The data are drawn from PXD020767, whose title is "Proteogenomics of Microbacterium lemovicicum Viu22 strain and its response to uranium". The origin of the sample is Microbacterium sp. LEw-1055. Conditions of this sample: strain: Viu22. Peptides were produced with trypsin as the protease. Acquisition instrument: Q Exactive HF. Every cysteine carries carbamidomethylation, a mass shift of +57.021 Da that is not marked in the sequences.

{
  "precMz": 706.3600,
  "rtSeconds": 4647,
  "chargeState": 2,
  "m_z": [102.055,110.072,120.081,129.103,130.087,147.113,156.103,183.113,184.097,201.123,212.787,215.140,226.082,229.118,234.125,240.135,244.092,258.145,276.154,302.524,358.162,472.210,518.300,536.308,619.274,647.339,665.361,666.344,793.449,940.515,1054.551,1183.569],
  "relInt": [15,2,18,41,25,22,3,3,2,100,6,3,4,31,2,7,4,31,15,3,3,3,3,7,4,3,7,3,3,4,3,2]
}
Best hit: DLENFKEFIEK (prob. 99%)
Formula: C65H98N14O21
Calculated mass: 1410.7031 Da
Matched intensity: 90%
Fragment annotation: imm E (102.055), imm F (120.081), y1-H2O (129.103), y1-NH3 (130.087), y1 (147.113), a2 (201.123), int EN-H2O (226.082), b2 (229.118), int EN (244.092), y2-H2O (258.145), y2 (276.154), b3 (358.162), b4 (472.210), y4-H2O (518.300), y4 (536.308), b5 (619.274), y5-H2O (647.339), y5 (665.361), y6 (793.449), y7 (940.515), y8 (1054.551)